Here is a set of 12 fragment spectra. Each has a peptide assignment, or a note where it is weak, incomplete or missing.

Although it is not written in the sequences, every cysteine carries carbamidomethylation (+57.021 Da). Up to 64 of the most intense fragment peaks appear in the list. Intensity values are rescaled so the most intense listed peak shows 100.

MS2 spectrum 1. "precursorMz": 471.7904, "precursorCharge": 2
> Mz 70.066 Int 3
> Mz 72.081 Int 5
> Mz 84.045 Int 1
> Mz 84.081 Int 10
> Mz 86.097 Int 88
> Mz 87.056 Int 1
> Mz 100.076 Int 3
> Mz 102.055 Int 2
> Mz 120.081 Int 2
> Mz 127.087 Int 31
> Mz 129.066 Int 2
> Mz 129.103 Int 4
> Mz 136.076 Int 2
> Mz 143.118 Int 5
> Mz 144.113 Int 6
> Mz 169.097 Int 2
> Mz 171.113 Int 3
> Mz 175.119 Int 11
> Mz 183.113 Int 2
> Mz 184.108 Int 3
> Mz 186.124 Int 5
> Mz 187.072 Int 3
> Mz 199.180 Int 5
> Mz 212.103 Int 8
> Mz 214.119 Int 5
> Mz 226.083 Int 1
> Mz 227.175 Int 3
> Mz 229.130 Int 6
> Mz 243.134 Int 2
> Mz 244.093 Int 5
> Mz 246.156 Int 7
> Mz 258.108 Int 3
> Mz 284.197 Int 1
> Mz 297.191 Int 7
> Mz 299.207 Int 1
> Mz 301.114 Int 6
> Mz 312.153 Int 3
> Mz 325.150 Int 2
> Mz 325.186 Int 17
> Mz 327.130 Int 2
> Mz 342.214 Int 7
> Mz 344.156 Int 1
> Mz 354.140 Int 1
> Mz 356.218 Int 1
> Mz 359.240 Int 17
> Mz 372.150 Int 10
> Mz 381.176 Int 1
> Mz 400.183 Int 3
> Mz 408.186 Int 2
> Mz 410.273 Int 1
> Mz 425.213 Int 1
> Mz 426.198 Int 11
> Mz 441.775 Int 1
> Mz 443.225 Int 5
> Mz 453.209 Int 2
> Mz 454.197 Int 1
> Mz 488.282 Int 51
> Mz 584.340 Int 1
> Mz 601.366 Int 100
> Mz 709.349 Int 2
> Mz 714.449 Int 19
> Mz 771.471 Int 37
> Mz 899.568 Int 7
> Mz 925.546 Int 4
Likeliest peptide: unknown

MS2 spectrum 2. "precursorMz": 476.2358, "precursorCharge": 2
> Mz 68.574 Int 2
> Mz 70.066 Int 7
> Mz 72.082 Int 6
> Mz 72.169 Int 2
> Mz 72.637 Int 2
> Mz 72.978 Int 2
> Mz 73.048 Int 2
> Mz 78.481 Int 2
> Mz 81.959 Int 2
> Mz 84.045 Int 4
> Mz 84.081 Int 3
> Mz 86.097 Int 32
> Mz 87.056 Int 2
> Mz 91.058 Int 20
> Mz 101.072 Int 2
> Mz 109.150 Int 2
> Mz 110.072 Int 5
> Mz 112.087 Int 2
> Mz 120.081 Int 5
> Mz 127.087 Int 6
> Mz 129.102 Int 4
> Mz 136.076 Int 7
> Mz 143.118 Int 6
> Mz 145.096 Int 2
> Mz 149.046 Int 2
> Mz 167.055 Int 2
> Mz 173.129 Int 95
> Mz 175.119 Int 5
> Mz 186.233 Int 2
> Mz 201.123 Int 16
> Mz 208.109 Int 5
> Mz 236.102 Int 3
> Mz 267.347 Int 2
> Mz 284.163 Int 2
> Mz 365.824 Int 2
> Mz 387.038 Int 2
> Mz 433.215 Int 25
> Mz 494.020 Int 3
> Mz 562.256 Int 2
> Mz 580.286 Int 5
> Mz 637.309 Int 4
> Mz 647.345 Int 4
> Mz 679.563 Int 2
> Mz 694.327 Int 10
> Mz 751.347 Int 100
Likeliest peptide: unknown

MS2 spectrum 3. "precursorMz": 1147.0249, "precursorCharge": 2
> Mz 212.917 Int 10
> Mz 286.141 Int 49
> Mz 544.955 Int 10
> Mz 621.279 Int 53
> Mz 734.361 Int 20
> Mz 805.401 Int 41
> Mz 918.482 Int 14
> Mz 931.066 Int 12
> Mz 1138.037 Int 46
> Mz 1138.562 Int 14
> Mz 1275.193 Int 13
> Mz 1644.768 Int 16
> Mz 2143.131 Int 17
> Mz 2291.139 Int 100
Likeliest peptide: GDILADGPSTDM[Oxidation]GELALGQNM[Oxidation]R
Certainty: 60%
Next best: other 40%
Peak identities: y5+ = 621.279, y6+ = 734.361, y7+ = 805.401, y8+ = 918.482, b3+ = 286.141, y16-CH4SO+ = 1644.768

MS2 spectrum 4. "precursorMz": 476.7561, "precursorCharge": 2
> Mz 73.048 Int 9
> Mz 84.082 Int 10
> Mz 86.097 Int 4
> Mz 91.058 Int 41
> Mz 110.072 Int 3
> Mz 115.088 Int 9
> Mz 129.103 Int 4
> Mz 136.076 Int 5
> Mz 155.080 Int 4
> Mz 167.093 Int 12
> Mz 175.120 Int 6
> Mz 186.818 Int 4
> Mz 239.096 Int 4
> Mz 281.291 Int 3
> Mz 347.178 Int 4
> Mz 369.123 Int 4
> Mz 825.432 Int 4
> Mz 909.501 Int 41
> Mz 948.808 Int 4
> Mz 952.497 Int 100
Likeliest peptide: unidentified

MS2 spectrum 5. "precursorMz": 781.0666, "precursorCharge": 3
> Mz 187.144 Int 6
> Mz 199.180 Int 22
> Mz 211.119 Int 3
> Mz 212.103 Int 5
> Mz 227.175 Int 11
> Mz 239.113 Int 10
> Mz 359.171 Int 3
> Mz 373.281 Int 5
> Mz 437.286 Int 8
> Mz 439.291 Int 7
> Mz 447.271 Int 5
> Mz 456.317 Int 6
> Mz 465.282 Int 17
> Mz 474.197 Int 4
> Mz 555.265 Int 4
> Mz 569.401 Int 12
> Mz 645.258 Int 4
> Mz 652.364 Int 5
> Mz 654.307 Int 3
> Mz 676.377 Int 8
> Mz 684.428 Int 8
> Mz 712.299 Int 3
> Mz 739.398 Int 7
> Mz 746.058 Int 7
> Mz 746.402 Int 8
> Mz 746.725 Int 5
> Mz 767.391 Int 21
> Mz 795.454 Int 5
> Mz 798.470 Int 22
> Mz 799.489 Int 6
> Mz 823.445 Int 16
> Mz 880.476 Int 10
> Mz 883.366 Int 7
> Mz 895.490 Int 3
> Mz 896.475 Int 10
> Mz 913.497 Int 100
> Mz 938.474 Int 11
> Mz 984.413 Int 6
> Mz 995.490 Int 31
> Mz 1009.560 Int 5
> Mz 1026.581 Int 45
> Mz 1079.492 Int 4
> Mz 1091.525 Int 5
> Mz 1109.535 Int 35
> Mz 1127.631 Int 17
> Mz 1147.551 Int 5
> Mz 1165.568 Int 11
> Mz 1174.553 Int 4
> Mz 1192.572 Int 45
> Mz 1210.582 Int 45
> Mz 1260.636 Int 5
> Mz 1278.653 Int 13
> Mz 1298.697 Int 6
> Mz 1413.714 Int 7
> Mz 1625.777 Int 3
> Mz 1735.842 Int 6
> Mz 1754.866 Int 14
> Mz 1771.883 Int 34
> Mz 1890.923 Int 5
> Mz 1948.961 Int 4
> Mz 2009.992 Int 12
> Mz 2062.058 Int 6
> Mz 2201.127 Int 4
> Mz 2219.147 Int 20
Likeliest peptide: unknown

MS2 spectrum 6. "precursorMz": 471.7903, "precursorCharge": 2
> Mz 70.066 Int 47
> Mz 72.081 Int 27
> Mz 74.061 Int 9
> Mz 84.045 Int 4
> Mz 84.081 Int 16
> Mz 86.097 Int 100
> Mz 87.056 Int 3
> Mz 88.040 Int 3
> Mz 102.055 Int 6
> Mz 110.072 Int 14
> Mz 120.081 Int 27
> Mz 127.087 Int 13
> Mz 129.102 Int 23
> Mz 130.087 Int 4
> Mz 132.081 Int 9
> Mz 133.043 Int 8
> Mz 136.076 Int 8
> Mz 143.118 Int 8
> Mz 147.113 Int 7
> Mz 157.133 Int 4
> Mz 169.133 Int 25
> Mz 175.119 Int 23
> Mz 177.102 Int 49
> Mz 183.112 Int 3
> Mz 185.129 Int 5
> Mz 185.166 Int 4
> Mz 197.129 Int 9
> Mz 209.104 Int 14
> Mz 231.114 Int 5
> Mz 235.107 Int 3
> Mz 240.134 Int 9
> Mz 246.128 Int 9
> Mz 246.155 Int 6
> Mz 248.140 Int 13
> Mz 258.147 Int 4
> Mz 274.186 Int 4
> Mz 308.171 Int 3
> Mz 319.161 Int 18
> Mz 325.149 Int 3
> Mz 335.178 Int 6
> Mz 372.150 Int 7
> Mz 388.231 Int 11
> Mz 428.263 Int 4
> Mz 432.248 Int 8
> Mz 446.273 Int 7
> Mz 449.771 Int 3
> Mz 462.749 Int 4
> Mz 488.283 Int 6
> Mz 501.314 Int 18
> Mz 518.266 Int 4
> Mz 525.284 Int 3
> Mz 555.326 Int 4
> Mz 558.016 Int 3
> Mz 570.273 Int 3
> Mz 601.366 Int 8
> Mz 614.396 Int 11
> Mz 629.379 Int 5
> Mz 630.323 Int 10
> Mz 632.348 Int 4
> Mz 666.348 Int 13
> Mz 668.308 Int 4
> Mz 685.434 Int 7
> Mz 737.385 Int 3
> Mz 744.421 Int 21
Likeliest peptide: GSLALLAAAR
Certainty: 85%
Next best: other 15%
Chemical formula: C41H75N13O12
Mass error: +0.2 ppm
Backbone bonds with an ion: 6 of 9
Peak identities: y1+ = 175.119, y2+ = 246.155, y4+ = 388.231, y5+ = 501.314, y6+ = 614.396, y7+ = 685.434, b3+ = 258.147, b3-H2O+ = 240.134, Imm-L/I = 86.097

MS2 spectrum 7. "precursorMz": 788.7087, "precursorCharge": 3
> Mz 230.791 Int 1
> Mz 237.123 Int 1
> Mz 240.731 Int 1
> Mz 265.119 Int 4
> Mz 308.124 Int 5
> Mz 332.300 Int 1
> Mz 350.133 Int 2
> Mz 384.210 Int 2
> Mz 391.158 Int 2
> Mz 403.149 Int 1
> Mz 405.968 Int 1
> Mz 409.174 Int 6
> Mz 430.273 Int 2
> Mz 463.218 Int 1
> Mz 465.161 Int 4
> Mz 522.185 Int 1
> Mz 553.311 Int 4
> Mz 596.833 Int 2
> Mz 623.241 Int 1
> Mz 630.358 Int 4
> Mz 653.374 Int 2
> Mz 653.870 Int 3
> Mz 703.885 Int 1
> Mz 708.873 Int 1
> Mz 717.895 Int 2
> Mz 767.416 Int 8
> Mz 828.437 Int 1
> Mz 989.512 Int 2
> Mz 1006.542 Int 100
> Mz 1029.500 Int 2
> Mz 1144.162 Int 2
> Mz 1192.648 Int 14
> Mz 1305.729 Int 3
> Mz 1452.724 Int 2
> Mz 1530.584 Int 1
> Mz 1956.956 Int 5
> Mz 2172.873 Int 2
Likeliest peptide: SGYTGEDGYEISVPAAHAEALAR
Certainty: 90%
Chemical formula: C102H154N28O37
Mass error: +0.6 ppm
Backbone bonds with an ion: 10 of 22
Peak identities: y4+ = 430.273, y6+ = 630.358, y7+ = 767.416, y7++ = 384.210, y10+ = 1006.542, y11++ = 553.311, y12+ = 1192.648, y12++ = 596.833, y13+ = 1305.729, y13++ = 653.374, y14++ = 717.895, b3+ = 308.124, b4+ = 409.174, y10-NH3+ = 989.512, y14-H2O++ = 708.873, b4-H2O+ = 391.158, int YT-CO = 237.123, int YT = 265.119, int GYE = 350.133, int TGED = 403.149, int GYEI = 463.218, int EDGY = 465.161

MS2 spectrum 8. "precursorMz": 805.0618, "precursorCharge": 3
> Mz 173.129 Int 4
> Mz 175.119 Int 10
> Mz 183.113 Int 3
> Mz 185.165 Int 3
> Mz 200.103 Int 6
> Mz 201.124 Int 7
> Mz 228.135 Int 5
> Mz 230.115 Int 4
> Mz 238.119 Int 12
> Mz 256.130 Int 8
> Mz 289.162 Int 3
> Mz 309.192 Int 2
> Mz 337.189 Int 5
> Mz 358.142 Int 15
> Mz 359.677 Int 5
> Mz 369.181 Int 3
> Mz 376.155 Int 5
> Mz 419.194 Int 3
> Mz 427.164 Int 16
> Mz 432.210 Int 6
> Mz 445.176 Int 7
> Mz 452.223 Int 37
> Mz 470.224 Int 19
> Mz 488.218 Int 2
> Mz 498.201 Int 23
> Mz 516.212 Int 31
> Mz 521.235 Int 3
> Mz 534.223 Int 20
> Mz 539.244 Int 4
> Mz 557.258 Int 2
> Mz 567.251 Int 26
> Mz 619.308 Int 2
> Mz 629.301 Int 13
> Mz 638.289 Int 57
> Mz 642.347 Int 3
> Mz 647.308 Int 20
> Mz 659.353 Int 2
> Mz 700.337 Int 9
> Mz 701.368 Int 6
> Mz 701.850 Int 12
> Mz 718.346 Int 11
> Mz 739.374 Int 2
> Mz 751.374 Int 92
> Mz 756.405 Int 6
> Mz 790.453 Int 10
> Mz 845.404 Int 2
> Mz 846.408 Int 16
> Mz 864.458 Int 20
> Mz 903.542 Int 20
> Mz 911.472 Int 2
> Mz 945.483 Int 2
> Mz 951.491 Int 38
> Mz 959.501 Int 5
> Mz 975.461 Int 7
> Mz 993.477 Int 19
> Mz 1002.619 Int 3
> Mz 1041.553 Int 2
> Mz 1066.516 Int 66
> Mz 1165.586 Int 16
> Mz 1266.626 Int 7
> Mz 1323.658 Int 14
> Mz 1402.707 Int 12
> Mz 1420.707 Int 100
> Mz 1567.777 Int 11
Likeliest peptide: EVM[Oxidation]SAIAQFPGTVDSILADYNR
Certainty: 99%
Chemical formula: C105H165N27O36S
Mass error: +0.2 ppm
Backbone bonds with an ion: 18 of 21
Peak identities: y1+ = 175.119, y2+ = 289.162, y3+ = 452.223, y4+ = 567.251, y5+ = 638.289, y6+ = 751.374, y7+ = 864.458, y8+ = 951.491, y9+ = 1066.516, y10+ = 1165.586, y11+ = 1266.626, y12+ = 1323.658, y13+ = 1420.707, y14+ = 1567.777, b3+ = 376.155, b5+ = 534.223, b6+ = 647.308, b7+ = 718.346, b8+ = 846.408, b9+ = 993.477, y13-H2O+ = 1402.707, y13-H2O++ = 701.850, b3-H2O+ = 358.142, b4-H2O+ = 445.176, b5-CH4SO+ = 470.224, b5-H2O+ = 516.212, b6-H2O+ = 629.301, b7-H2O+ = 700.337, b9-H2O+ = 975.461, a2+ = 201.124, a6+ = 619.308, int AQ = 200.103, int PGT-H2O = 238.119, int PGT = 256.130, int M[Oxidation]SAI = 419.194, int PGTVDS = 557.258

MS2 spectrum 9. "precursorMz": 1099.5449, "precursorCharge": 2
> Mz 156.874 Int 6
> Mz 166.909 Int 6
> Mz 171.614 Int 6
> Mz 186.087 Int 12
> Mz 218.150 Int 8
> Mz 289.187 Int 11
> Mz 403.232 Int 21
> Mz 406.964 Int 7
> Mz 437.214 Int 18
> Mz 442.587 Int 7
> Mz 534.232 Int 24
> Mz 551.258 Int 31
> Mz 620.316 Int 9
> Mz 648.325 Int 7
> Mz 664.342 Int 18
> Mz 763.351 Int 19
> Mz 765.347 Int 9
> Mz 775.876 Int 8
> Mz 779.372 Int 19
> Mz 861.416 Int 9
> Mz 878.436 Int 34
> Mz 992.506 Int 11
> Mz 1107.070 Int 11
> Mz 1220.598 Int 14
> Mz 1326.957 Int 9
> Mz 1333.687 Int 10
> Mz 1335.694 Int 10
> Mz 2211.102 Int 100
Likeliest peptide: none found

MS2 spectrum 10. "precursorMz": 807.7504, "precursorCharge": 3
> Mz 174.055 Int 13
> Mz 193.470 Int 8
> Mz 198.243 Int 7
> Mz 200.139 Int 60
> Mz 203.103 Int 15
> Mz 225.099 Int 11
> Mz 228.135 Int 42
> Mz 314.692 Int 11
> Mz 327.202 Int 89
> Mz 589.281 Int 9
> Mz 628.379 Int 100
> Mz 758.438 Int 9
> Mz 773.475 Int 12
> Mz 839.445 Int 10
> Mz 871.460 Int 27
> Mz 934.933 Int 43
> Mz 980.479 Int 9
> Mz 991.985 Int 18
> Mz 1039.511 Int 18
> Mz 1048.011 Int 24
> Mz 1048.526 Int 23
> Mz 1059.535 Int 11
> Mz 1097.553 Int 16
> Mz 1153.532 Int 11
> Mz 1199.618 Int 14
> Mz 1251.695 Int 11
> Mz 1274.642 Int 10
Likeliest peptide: NLVIIGGHVTDNESTNEPSGVIR
Certainty: 90%
Chemical formula: C102H169N31O37
Mass error: -0.1 ppm
Backbone bonds with an ion: 6 of 22
Peak identities: y6+ = 628.379, y6++ = 314.692, y8+ = 871.460, y10+ = 1059.535, y18++ = 934.933, y20++ = 1048.011, y21++ = 1097.553, b2+ = 228.135, b3+ = 327.202, y20-NH3++ = 1039.511, b19-H2O++ = 980.479, a2+ = 200.139

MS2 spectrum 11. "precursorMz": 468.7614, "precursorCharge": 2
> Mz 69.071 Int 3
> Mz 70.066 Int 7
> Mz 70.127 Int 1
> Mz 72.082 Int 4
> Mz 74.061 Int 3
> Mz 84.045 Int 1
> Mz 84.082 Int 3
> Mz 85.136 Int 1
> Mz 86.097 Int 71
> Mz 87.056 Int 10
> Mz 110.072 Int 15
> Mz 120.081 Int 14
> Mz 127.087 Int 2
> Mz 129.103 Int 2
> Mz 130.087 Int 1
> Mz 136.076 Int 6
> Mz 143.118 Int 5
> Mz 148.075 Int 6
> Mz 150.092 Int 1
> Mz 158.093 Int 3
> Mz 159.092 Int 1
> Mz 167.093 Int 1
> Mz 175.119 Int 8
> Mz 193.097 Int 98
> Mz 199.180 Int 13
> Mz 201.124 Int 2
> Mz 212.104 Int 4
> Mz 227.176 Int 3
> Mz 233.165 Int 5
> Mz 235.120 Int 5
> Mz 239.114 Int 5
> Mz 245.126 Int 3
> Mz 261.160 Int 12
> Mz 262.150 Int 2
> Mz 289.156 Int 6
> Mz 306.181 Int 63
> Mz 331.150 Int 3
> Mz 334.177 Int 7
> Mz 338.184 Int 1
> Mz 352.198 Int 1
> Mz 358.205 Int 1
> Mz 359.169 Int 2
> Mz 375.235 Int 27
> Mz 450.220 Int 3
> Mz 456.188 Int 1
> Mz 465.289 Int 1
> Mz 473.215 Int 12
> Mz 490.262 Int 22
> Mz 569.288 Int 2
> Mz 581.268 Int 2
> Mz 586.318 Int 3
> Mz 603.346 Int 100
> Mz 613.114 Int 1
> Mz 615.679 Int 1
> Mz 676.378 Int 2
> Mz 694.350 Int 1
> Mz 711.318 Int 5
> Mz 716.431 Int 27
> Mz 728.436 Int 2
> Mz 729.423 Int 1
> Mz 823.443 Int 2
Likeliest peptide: unknown

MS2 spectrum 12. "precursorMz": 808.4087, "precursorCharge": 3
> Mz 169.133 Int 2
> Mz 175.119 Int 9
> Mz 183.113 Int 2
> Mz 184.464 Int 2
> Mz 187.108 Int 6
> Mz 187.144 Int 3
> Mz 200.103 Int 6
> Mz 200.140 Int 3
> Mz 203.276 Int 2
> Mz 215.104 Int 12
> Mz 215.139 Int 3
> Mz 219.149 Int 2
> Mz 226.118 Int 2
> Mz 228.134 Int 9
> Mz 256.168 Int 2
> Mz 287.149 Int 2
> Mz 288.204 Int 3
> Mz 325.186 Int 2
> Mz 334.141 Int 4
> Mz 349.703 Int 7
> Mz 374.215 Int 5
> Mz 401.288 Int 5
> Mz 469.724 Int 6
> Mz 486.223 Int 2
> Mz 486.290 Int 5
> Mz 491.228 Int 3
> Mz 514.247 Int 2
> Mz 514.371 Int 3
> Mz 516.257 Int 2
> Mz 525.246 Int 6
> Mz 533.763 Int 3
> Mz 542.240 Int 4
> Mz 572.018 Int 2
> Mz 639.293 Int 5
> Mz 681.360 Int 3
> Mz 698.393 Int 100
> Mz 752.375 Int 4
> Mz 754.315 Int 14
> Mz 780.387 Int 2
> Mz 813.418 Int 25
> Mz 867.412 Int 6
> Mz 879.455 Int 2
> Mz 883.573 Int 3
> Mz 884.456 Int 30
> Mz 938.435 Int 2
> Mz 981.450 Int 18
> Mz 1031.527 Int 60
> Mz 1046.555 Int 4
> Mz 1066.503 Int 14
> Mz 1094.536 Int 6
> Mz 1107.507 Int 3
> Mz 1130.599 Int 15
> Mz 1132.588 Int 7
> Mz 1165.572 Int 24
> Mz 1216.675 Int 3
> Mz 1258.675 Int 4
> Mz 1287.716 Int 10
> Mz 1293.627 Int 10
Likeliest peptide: AGVPCGPINDLAQVFADPQVQAR
Certainty: 99%
Chemical formula: C105H167N31O33S
Mass error: -0.8 ppm
Backbone bonds with an ion: 15 of 22
Peak identities: y1+ = 175.119, y3+ = 374.215, y6+ = 698.393, y6++ = 349.703, y7+ = 813.418, y8+ = 884.456, y9+ = 1031.527, y10+ = 1130.599, y11+ = 1258.675, b3+ = 228.134, b4+ = 325.186, b6+ = 542.240, b7+ = 639.293, b8+ = 752.375, b10+ = 981.450, b11+ = 1094.536, b12+ = 1165.572, b13+ = 1293.627, y6-NH3+ = 681.360, a3+ = 200.140, a6+ = 514.247, int AQ = 200.103, int PQ = 226.118, int FAD = 334.141, int PCGPI = 525.246

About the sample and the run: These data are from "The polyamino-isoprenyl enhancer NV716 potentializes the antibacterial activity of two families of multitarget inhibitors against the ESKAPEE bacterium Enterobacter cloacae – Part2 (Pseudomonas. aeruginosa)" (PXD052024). The sample derives from Pseudomonas aeruginosa BWHPSA046. Target proteins of the cyclophostin/cyclipostin analog inhibitor probe CyC32yne were captured from a total lysate of Pseudomonas aeruginosa PAO1 by click-chemistry activity-based protein profiling. Probe-treated lysate was compared with a DMSO control lysate by label-free proteomics. Lysate (1 mg/mL) incubated with CyC32yne 200 µM or DMSO overnight; click reaction with desthiobiotin-PEG3-azide; acetone precipitation; streptavidin enrichment; in-gel trypsin digestion; nanoLC-MS/MS on Q Exactive Plus (HCD). Enzyme used for proteolysis: trypsin. Tandem mass spectra were obtained on Q Exactive Plus. Fragments with a clear isotope pattern were recalculated as singly charged ions.